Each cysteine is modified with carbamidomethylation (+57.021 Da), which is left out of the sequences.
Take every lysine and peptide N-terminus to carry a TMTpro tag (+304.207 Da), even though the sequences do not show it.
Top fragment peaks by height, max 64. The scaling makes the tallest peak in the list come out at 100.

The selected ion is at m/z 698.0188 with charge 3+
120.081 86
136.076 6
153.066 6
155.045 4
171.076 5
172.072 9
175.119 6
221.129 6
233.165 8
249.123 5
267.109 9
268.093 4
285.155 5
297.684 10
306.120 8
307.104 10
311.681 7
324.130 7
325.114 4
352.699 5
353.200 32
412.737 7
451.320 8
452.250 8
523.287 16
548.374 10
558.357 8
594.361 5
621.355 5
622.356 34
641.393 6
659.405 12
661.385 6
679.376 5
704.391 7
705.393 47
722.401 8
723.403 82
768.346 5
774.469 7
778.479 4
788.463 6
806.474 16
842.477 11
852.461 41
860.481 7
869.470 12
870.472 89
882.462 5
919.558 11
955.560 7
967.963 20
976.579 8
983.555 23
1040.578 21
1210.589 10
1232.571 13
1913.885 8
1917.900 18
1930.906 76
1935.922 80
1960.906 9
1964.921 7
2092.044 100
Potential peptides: not identified

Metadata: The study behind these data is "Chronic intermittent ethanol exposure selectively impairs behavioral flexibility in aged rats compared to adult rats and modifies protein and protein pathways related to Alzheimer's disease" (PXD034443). Organism: Rattus norvegicus. Conditions of this sample: material: hippocampus; time: young adult (8 weeks old at start); tmt mix: ethanol gavage and water gavage rats; fraction: 14. Proteolysis was carried out with trypsin. Acquisition was done on Q Exactive HF.